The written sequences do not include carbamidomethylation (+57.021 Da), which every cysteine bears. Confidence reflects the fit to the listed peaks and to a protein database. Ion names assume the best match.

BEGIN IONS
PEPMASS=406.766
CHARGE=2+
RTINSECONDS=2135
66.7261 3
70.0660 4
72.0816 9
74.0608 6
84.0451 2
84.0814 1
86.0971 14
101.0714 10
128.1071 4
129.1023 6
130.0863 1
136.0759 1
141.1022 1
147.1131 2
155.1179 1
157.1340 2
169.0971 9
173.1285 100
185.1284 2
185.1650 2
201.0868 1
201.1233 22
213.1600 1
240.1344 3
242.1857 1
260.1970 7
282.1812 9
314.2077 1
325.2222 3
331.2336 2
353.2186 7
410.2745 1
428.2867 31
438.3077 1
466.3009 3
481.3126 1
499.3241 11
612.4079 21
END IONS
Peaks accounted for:
m/z 70.0660: imm P
m/z 72.0816: imm V
m/z 74.0608: a_1
m/z 84.0814: imm K-NH3
m/z 86.0971: imm L/I
m/z 129.1023: y_1-H2O
m/z 130.0863: y_1-NH3
m/z 141.1022: int AP-CO
m/z 147.1131: y_1
m/z 157.1340: int IA-CO
m/z 169.0971: int AP
m/z 173.1285: a_2
m/z 185.1284: int IA
m/z 185.1650: int VI-CO
m/z 201.1233: b_2
m/z 213.1600: int VI
m/z 240.1344: int APA
m/z 242.1857: y_2-H2O
m/z 260.1970: y_2
m/z 282.1812: int IAP
m/z 314.2077: b_3
m/z 331.2336: y_3
m/z 353.2186: int IAPA
m/z 410.2745: y_4-H2O
m/z 428.2867: y_4
m/z 499.3241: y_5
m/z 612.4079: y_6
Proposed sequence: TVIAPALK
How sure: 0.99
Mods: none
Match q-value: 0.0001
Protein match: Myo-inositol-1-phosphate synthase (MXAN_0452, Q1DF51)
Protein positions: 254-261
Taxon: Myxococcus xanthus
Residues whose order the peaks leave open: T1-V2

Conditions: The sample is from Myxococcus xanthus DK 1622. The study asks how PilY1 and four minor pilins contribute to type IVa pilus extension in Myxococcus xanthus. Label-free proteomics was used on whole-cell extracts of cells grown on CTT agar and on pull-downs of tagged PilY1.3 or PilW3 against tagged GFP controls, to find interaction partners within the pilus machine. Sample details: strain: DK1622 derivative. Digestion enzyme: trypsin. Acquisition was done on Q Exactive.